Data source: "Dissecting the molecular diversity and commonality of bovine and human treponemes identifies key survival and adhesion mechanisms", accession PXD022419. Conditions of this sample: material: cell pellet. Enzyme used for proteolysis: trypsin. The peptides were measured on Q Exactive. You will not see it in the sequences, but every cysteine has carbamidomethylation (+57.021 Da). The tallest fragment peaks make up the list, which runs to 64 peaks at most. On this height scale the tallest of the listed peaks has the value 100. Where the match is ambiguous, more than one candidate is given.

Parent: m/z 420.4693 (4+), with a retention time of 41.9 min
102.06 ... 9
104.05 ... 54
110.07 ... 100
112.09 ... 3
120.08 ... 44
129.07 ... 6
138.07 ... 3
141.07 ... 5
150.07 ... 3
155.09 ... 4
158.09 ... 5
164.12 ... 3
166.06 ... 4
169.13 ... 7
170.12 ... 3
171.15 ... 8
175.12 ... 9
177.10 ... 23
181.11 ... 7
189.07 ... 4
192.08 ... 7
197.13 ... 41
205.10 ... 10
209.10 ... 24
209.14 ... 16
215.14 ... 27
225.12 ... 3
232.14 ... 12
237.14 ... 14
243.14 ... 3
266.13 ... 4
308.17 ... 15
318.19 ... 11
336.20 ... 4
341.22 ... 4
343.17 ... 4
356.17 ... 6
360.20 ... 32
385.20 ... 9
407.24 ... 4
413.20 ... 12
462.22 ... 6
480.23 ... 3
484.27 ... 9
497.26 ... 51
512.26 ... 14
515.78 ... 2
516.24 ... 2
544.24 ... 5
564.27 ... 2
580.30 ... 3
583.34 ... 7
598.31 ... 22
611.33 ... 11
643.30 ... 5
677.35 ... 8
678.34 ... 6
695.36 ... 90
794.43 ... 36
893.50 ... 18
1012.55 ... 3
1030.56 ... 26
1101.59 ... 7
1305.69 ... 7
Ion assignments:
ion	m/z
y1 +R	175.12
y2 +G	232.14
y3 +Q	360.20
y4 +H	497.26
y5 +T	598.31
y6 +P	695.36
y7 +V	794.43
y8 +V	893.50
y9 +H	1030.56
y9 2+	515.78
y10 +A	1101.59
y12 +GF	1305.69
b2 +EL	243.14
y1-NH3	158.09
y3-NH3	343.17
y4-NH3	480.23
y5-H2O	580.30
y6-H2O	677.35
y6-NH3	678.34
y9-H2O	1012.55
b2-H2O	225.12
a1	102.06
a2	215.14
int(VP-CO)	169.13
int(GF-CO)	177.10
int(AH-CO)	181.11
int(MG)	189.07
int(VP)	197.13
int(GF)	205.10
int(AH)	209.10
int(HV-CO)	209.14
int(HV)	237.14
int(HQ)	266.13
int(AHV)	308.17
int(HVV)	336.20
int(FAH)	356.17
int(AHVV)	407.24
int(GFAH)	413.20
immonium M	104.05
immonium H	110.07
immonium R-NH3	112.09
immonium F	120.08
Candidates, best first:
#1 ELMGFAHVVPTHQGR (almost certain)
Elemental formula: C74H115N23O20S | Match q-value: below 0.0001 | Order taken from the database: E1-L2, G4-F5